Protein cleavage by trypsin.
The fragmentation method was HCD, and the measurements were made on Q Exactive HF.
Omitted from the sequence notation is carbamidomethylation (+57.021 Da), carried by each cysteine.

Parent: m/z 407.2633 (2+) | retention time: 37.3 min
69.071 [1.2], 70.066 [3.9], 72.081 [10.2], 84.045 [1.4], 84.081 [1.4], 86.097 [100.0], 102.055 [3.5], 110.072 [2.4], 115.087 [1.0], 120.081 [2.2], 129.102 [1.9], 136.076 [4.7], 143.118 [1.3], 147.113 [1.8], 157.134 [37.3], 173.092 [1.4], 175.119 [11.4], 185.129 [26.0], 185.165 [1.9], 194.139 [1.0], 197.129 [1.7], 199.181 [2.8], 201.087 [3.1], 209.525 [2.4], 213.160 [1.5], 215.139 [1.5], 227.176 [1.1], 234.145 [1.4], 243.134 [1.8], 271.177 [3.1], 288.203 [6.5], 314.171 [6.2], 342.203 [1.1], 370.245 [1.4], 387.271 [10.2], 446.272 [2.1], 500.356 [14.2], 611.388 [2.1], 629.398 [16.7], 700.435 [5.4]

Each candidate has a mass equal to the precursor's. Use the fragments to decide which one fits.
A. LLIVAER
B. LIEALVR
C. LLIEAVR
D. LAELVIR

Result: D, LAELVIR.

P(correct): 0.99
Fragment matches: 175.119 is y1 +R, 288.203 is y2 +I, 387.271 is y3 +V, 500.356 is y4 +L, 629.398 is y5 +E, 700.435 is y6 +A, 185.129 is b2 +LA, 314.171 is b3 +E, 271.177 is y2-NH3, 370.245 is y3-NH3, 611.388 is y5-H2O, 157.134 is a2, 173.092 is AE-CO internal, 185.165 is LV-CO internal, 201.087 is AE internal, 213.160 is LV internal, 215.139 is EL-CO internal, 243.134 is EL internal, 342.203 is ELV internal, 72.081 is immonium V, 84.045 is immonium E-H2O, 86.097 is immonium L/I, 102.055 is immonium E